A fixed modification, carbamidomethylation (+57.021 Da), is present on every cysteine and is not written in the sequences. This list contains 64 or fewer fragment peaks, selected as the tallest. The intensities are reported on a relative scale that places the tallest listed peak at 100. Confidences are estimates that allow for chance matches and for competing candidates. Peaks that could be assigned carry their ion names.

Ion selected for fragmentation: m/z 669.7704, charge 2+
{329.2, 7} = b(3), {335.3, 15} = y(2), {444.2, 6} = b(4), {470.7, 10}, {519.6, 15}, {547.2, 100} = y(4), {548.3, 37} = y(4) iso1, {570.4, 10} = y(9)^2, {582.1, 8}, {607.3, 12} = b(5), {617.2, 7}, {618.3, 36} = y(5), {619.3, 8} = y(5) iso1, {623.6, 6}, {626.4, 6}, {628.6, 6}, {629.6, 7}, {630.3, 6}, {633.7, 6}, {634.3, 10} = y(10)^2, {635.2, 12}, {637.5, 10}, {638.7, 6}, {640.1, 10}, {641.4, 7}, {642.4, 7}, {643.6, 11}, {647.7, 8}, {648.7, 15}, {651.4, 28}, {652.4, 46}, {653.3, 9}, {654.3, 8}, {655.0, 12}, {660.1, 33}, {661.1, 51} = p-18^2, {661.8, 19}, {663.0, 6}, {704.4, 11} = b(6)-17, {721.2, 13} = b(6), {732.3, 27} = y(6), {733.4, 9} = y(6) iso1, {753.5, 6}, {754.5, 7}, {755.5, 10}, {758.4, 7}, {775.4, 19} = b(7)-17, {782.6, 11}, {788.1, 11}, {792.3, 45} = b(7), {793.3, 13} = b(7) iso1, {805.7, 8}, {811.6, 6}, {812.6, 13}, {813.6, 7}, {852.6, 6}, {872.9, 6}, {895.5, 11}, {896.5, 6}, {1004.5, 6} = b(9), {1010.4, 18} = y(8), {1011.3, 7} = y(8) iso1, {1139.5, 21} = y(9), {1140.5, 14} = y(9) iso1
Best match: AQEDYNAPDCR
Assignment confidence: very high
Could also be: -
Chemical formula: C53H79N17O22S
Precursor mass error: -3.3 ppm
From protein: Otoraplin (Otor, Q9JIE3)
Residues: 46-56
Organism: Mus musculus
Precursor neutral mass: 1337.526 Da
Order not fixed by the main ion series: P8-D9, C10-R11

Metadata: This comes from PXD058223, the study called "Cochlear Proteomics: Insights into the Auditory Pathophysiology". The biological material was derived from Mus musculus. Experimental condition: strain: BALB/c; material: cochlea. Proteolysis: trypsin. Fragmentation: CID; instrument: LTQ Orbitrap Velos. Fragments were measured at unit resolution, so match them within 0.5 m/z.